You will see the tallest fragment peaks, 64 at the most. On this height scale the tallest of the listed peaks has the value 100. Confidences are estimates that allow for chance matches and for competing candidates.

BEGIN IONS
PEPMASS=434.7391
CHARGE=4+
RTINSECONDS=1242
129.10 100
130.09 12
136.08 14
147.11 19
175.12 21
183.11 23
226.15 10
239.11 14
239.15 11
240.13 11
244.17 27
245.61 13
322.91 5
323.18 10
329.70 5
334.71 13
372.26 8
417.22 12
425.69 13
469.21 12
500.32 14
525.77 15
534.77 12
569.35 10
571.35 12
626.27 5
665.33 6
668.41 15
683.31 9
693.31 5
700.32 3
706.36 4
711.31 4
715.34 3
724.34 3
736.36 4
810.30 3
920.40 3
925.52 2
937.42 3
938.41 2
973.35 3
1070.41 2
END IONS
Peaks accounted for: 147.11 y1, 244.17 y2, 372.26 y3, 500.32 y4, 571.35 y5, 668.41 y6, 334.71 y6^2, 239.11 b2, 683.31 b6, 534.77 b10^2, 129.10 y1-H2O, 130.09 y1-NH3, 226.15 y2-H2O, 525.77 b10-H2O^2
First choice: HTETVDKGLSPAQKPK 0.99
Formula: C75H126N22O25
Monoisotopic mass: 1734.9264 Da
Precursor error: +0.5 ppm
Explained intensity: 57%
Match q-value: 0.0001
Precursor neutral mass: 1734.927 Da
Stretches of unproven order: H1-T2, E3-D6, K7-S10

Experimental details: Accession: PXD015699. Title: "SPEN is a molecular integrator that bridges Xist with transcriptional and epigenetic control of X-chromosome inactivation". The sample was obtained from Mus musculus. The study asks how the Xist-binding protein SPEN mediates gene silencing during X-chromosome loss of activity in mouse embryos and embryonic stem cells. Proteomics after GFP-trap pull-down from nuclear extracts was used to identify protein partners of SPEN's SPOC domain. The proteins had been digested by trypsin. Instrument used: Q Exactive HF-X. Fragmentation used: HCD.